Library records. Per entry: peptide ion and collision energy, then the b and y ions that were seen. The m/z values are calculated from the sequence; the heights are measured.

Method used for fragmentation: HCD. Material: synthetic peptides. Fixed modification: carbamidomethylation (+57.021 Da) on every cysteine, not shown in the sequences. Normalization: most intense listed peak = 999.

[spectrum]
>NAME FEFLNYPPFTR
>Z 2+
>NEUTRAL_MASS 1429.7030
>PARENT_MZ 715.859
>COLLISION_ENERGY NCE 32
m/z,norm. int.,assignment
175.119,50,y1
276.167,30,y2
277.118,569,b2
309.174,30,y5^2
423.235,10,y3
424.187,210,b3
520.288,110,y4
537.271,20,b4
617.341,999,y5
651.314,20,b5
780.404,310,y6
814.377,30,b6
894.447,519,y7
1007.531,210,y8
1154.599,200,y9
1283.642,20,y10

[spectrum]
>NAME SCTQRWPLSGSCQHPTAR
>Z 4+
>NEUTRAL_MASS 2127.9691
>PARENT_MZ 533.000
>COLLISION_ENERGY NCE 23
m/z,norm. int.,assignment
248.070,180,b2
317.142,30,b5^2
349.118,10,b3
367.502,20,y10^3
410.182,120,b6^2
437.547,160,y12^3
444.257,80,y4
458.708,110,b7^2
478.722,20,y8^2
507.233,130,y9^2
515.250,100,b8^2
550.749,549,y10^2
551.607,80,y14^3
558.766,20,b9^2
581.315,20,y5
594.294,170,y15^3
607.291,190,y11^2
627.976,999,y16^3
633.277,60,b5
655.817,390,y12^2
681.320,30,y17^3
748.857,20,y13^2
819.357,90,b6

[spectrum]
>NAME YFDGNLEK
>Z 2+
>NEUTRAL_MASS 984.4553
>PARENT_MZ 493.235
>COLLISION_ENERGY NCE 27
m/z,norm. int.,assignment
147.113,40,y1
276.155,60,y2
311.139,150,b2
389.239,30,y3
411.703,30,y7^2
426.166,30,b3
503.282,10,y4
560.304,200,y5
675.331,999,y6
822.399,400,y7